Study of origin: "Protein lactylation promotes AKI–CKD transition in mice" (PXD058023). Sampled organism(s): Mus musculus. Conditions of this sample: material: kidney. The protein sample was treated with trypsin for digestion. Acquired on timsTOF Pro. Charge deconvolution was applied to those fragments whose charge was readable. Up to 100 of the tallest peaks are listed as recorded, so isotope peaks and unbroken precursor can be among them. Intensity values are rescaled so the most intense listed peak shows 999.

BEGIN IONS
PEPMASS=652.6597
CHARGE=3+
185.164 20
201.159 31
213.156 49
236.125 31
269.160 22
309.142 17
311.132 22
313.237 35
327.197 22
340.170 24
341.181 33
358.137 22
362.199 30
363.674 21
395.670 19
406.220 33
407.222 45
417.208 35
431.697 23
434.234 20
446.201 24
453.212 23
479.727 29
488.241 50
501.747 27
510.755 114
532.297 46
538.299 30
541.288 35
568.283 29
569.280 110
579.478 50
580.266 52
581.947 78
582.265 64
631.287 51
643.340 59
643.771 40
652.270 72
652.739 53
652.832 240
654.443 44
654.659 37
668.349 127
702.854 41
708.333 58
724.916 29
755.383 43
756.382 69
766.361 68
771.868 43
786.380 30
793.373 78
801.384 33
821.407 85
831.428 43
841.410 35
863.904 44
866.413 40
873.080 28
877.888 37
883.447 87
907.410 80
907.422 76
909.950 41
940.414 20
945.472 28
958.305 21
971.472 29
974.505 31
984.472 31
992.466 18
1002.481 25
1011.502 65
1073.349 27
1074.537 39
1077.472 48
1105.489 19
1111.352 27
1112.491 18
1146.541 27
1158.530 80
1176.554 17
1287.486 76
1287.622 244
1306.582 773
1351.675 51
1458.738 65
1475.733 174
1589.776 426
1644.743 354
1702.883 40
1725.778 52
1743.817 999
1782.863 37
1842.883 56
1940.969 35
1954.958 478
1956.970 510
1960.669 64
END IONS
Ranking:
  LVVNDGK[Lactyl]M[Oxidation]GAQSVYHLH [0.90]
Elemental formula: C85H134N24O27S | Monoisotopic mass: 1954.9571 Da | Mass error: +0.1 ppm | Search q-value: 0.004 | Protein match: Adenosine 5'-monophosphoramidase HINT2 (Hint2, Q9D0S9) | Position in protein: 133-149 | Organism: Mus musculus | Peptide ends: one end was not made by the enzyme
Marked peaks:
a(2) 185.16
b(2) 213.16
y(2) 269.16
y(3) 406.22
b(9)(2+) 501.75
b(5) 541.29
y(4) 569.28
y(5) 668.35
y(12)(2+) 708.33
y(6) 755.38
y(15)-NH3(2+) 863.90
y(7)-NH3 866.41
y(7) 883.45
b(8) 945.47
b(9)-H2O 984.47
b(9) 1002.48
y(9) 1011.50
y(10) 1158.53
y(12)-CH4SO 1351.68
y(14) 1644.74
y(15)-H2O 1725.78
y(15) 1743.82
b(16)-H2O 1782.86
y(16) 1842.88